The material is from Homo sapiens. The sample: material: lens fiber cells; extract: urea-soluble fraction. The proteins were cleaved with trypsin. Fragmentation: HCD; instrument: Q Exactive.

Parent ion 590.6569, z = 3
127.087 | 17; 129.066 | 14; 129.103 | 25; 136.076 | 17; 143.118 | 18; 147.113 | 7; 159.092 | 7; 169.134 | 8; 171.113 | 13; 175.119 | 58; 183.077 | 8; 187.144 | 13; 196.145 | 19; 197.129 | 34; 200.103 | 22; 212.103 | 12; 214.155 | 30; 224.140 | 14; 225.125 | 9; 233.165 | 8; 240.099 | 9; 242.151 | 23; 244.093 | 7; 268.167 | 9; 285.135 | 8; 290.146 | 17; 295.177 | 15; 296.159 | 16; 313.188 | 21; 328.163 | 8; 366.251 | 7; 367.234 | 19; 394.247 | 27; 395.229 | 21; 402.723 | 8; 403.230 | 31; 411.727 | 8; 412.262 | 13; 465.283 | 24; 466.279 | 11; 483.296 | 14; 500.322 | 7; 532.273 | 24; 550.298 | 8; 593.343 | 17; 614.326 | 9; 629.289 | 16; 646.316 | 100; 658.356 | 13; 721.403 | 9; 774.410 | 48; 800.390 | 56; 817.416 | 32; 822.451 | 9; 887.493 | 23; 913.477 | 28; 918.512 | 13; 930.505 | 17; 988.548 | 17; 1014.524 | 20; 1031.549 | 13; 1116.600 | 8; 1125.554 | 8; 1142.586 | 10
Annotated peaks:
| m/z | ion |
|---|---|
| 175.119 | y1 |
| 290.146 | y2 |
| 403.230 | y3 |
| 532.273 | y4 |
| 646.316 | y5 |
| 817.416 | y6 |
| 930.505 | y7 |
| 1031.549 | y8 |
| 242.151 | b2 |
| 313.188 | b3 |
| 412.262 | b4 |
| 483.296 | b5 |
| 629.289 | y5-NH3 |
| 800.390 | y6-NH3 |
| 913.477 | y7-NH3 |
| 1014.524 | y8-NH3 |
| 1142.586 | y9-NH3 |
| 224.140 | b2-H2O |
| 225.125 | b2-NH3 |
| 295.177 | b3-H2O |
| 296.159 | b3-NH3 |
| 394.247 | b4-H2O |
| 395.229 | b4-NH3 |
| 465.283 | b5-H2O |
| 593.343 | b6-H2O |
| 721.403 | b7-H2O |
| 822.451 | b8-H2O |
| 214.155 | a2 |
| 143.118 | AV-CO internal |
| 171.113 | AV internal |
| 200.103 | AQ internal |
| 244.093 | NE internal |
| 328.163 | AQQ internal |
Suggested sequence: QLAVAQQTLK[Carbamyl]NELDR
Match probability: 90%
Not ruled out: -
Chemical formula: C74H128N24O26
Intensity explained: 64%
Bonds covered: 12 of 14
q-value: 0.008
Source protein: Filensin (BFSP1, Q12934)
Measured neutral mass: 1768.949 Da
Residues whose order the peaks leave open: Q1-L2